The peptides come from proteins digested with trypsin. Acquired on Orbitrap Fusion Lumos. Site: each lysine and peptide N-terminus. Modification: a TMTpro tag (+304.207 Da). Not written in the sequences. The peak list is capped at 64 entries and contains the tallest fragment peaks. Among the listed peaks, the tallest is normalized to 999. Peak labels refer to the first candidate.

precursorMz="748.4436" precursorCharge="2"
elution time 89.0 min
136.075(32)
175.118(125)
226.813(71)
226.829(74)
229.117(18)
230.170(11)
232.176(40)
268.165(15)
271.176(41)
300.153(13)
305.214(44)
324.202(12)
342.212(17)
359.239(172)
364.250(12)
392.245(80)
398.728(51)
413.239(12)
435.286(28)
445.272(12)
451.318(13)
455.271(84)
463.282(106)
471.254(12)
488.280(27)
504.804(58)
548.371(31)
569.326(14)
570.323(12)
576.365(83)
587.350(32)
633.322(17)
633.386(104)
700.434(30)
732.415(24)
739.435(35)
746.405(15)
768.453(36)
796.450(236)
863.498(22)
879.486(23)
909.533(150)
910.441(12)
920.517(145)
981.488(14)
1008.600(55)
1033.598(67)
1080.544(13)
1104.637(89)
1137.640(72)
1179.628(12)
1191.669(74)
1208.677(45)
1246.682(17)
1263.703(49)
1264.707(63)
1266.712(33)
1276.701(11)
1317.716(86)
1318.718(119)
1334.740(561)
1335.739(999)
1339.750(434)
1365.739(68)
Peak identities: 175.118 (y1+) | 359.239 (y3+) | 488.280 (y4+) | 587.350 (y5+) | 700.434 (y6+) | 863.498 (y7+) | 920.517 (y8+) | 1033.598 (y9+) | 1104.637 (y10+) | 392.245 (b1+) | 463.282 (b2+) | 576.365 (b3+) | 633.386 (b4+) | 796.450 (b5+) | 909.533 (b6+) | 1008.600 (b7+) | 1137.640 (b8+) | 1208.677 (b9+) | 271.176 (y2-NH3+) | 342.212 (y3-NH3+) | 471.254 (y4-NH3+) | 570.323 (y5-NH3+) | 445.272 (b2-H2O+) | 364.250 (a1+) | 435.286 (a2+) | 548.371 (a3+) | 768.453 (a5+) | 739.435 (precursor-H2O++) | 300.153 (int. VEA) | 413.239 (int. IVEA) | 136.075 (imm. Y) | 305.214 (intact tag)
Ranked matches:
* SAIGYIVEALR [99%]
Precursor mass error: -0.3 ppm
Cleavages seen: 10 of 10
Residues the ladder does not order: none